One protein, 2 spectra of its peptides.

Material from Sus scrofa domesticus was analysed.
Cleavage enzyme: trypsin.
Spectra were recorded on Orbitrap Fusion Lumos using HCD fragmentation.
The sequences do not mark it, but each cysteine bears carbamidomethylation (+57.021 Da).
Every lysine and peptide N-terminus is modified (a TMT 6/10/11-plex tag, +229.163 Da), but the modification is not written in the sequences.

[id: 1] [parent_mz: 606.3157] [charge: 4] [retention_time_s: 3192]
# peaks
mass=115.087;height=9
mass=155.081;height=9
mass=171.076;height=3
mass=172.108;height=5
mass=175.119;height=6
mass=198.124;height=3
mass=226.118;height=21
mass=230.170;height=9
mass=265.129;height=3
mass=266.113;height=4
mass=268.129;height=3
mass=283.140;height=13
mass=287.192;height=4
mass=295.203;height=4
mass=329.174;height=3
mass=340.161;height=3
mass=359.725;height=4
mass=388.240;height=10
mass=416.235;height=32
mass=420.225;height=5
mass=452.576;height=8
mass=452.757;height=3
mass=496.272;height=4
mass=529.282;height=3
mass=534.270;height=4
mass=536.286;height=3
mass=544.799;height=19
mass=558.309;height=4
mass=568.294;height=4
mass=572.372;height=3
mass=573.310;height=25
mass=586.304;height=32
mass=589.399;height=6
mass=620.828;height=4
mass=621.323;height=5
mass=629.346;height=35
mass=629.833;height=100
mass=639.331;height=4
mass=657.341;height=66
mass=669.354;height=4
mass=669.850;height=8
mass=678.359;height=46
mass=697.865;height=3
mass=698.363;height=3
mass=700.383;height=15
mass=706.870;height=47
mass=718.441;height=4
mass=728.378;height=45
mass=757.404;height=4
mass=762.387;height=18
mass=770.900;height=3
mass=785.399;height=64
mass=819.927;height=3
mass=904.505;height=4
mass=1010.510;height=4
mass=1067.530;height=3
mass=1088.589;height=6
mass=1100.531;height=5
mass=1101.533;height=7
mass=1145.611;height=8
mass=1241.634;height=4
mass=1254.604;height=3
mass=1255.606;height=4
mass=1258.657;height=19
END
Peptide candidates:
* GEP(+15.99)GAAGPQGPP(+15.99)GPSGEEGKR (0.90)
Identified fragments: GP internal (155.081) | P(+15.99)G internal (171.076) | y1 (175.119) | PQ-28 internal (198.124) | PQ internal (226.118) | tag ion (230.170) | GPP(+15.99) internal (268.129) | GPQ internal (283.140) | b1 (287.192) | y3(2+) (295.203) | GPQG internal (340.161) | y4(2+) (359.725) | a2 (388.240) | b2 (416.235) | y10(3+) (420.225) | y11(3+) (452.576) | y6(2+) (452.757) | y7(2+) (496.272) | b3 (529.282) | y8-17(2+) (536.286) | y8(2+) (544.799) | a4 (558.309) | b4-18 (568.294) | y3-17 (572.372) | y9(2+) (573.310) | b4 (586.304) | y3 (589.399) | y10-18(2+) (620.828) | y10-17(2+) (621.323) | a5 (629.346) | y10(2+) (629.833) | b5-18 (639.331) | b5 (657.341) | y11-18(2+) (669.354) | y11-17(2+) (669.850) | y11(2+) (678.359) | y12-18(2+) (697.865) | y12-17(2+) (698.363) | a6 (700.383) | y12(2+) (706.870) | y4 (718.441) | b6 (728.378) | a7 (757.404) | y13-17(2+) (762.387) | y13(2+) (770.900) | b7 (785.399) | y6 (904.505) | b9 (1010.510) | b10 (1067.530) | y8 (1088.589) | y9 (1145.611) | y10-17 (1241.634) | y10 (1258.657)

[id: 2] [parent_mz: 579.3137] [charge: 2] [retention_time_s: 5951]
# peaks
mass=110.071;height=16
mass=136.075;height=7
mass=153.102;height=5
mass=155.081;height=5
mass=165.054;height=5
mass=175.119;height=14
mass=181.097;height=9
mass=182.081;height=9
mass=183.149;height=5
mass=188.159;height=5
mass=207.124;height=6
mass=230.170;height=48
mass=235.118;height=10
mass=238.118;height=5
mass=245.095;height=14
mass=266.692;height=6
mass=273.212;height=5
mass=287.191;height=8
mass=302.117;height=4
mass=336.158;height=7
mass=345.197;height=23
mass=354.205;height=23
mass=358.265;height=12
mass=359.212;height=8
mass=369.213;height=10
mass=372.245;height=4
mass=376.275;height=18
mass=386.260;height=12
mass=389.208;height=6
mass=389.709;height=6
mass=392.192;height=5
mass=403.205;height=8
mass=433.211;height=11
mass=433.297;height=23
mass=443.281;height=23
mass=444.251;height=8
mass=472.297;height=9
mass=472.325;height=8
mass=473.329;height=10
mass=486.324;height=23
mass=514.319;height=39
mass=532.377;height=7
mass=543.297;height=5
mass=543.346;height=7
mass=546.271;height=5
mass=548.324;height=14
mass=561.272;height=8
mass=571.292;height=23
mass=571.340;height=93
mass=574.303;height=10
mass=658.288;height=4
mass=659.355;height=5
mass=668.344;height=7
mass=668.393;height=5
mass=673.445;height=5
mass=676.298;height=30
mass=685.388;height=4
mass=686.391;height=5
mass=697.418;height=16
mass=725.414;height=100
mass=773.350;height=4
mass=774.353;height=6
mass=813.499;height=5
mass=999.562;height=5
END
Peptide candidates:
* GVGAGPGPM(+15.99)GL (0.90)
* GVGAGPGP(+15.99)MGL (0.05)
The doubt is over which residue is modified.
Identified fragments for the first candidate: tag ion (230.170) | b1 (287.191) | GPM(+15.99) internal (302.117) | y3 (336.158) | a2 (358.265) | y4-64 (369.213) | b2 (386.260) | y4 (433.211) | b3 (443.281) | a4 (486.324) | b4 (514.319) | a5 (543.346) | b5 (571.340) | b6 (668.393) | a7 (697.418) | b7 (725.414)

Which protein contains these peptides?
Alpha2 chain of type I collagen (COL1A2, A0A1S7J1Y9).

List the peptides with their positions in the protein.
GVGAGPGPMGL (85-95), GEPGAAGPQGPPGPSGEEGKR (361-381).

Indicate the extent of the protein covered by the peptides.
A total of 32 of 1366 residues (2%).